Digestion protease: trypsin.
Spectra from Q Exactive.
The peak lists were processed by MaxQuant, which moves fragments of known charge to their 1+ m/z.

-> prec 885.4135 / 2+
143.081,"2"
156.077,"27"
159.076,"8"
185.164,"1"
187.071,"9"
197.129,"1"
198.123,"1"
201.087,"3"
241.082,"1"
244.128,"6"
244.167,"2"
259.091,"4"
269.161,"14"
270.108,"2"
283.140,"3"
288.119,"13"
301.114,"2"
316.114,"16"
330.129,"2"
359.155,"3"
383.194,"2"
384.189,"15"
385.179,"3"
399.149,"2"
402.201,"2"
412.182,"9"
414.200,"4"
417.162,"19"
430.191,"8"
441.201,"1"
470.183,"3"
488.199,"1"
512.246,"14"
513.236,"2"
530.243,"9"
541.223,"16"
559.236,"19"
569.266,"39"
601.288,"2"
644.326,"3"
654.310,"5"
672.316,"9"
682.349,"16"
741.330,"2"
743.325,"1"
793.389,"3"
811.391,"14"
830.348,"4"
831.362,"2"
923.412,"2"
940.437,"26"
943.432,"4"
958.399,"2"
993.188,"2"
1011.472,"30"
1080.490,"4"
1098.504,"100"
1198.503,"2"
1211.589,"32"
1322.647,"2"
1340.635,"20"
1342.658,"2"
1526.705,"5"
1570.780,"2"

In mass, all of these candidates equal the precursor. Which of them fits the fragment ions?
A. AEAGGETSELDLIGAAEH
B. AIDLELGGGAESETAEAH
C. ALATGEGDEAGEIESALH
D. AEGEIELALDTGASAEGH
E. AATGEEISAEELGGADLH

E, namely AATGEEISAEELGGADLH.

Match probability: 99%
Explained peaks:
143.081 → b2
156.077 → y1
159.076 → TG internal
187.071 → GE internal
201.087 → AE internal
241.082 → EE-H2O internal
244.128 → b3
259.091 → EE internal
269.161 → y2
270.108 → TGE-H2O internal
283.140 → b4-H2O
288.119 → TGE internal
301.114 → GGAD internal
316.114 → GEE internal
330.129 → AEE internal
359.155 → ATGE internal
384.189 → y3
402.201 → a5
412.182 → b5-H2O
417.162 → TGEE internal
430.191 → b5
512.246 → y5
541.223 → b6-H2O
559.236 → b6
569.266 → y6
644.326 → a7
654.310 → b7-H2O
672.316 → b7
682.349 → y7
793.389 → y8-H2O
811.391 → y8
940.437 → y9
1011.472 → y10
1080.490 → y11-H2O
1098.504 → y11
1211.589 → y12
1340.635 → y13
1526.705 → y15